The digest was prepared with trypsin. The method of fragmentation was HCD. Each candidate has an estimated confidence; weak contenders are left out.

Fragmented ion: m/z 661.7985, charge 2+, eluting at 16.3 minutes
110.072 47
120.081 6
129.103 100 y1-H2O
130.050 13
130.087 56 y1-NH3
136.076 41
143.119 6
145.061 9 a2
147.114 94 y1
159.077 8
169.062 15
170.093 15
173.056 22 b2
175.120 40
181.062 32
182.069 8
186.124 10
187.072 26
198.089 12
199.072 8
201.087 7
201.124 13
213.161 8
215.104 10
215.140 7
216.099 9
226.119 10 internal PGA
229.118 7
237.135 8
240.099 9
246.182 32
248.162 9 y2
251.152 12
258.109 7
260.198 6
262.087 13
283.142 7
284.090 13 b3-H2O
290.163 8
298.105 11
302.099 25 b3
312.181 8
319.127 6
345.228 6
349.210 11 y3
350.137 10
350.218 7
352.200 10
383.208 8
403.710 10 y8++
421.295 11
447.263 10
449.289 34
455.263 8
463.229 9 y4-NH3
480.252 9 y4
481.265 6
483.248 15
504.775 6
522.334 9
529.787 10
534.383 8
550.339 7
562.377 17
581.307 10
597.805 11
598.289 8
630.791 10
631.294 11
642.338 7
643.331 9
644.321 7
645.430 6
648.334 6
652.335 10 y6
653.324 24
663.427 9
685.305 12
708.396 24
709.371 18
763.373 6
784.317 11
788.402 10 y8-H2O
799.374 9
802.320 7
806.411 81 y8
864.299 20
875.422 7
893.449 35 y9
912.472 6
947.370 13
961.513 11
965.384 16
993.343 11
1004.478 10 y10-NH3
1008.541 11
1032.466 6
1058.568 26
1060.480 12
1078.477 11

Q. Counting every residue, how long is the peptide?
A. The peptide is 13 residues long.

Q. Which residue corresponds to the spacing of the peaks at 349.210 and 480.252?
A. The spacing of 131.042 matches methionine (M), whose residue mass is 131.040.

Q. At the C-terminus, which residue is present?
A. K, lysine.

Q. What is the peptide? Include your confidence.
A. DGEQSPGATMTTK
Est. probability: 99%

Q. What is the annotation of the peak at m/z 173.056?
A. mz=173.056; ion=b2; description=the first 2 residues (DG), charge 1+